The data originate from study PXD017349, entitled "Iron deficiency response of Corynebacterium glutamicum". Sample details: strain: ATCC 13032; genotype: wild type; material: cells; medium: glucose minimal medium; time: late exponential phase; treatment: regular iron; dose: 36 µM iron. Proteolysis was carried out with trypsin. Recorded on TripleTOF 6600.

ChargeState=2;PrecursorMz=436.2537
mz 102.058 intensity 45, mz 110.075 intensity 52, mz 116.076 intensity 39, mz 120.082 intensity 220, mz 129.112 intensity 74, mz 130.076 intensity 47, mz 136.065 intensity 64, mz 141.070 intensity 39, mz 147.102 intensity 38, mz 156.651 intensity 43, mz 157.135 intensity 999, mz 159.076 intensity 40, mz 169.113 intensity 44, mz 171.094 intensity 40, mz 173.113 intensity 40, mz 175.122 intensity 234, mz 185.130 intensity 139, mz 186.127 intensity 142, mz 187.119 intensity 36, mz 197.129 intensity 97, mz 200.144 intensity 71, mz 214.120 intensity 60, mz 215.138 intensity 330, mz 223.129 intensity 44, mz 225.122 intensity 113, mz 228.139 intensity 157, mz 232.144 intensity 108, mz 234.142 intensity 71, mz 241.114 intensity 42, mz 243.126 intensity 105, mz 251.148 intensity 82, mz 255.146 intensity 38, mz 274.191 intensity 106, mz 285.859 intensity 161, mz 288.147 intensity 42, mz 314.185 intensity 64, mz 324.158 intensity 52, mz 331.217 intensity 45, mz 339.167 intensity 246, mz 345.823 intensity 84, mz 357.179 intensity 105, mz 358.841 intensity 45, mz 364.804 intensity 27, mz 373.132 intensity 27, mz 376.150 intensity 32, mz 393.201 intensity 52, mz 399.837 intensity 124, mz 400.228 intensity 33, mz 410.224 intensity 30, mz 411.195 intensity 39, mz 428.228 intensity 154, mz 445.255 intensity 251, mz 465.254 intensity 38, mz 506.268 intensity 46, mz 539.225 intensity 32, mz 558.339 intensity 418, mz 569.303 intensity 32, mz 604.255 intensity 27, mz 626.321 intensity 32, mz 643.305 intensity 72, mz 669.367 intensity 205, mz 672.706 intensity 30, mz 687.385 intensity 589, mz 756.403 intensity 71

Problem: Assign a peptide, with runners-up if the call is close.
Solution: AIELNVGR - highly likely

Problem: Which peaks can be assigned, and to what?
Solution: 157.14 a2, 175.12 y1, 185.13 b2, 186.13 internal NV-CO, 214.12 internal NV, 223.13 y4(2+), 232.14 y2, 314.19 y3-NH3, 339.17 internal ELN-H2O, 357.18 internal ELN, 428.23 y4-NH3, 445.26 y4, 558.34 y5, 669.37 y6-H2O, 687.39 y6

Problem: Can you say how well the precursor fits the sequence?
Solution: The error is +0.6 ppm, given a calculated m/z of 436.2534.

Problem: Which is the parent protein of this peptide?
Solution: Homoserine kinase (thrB, P07128), residues 2 to 9.

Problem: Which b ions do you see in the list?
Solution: b2.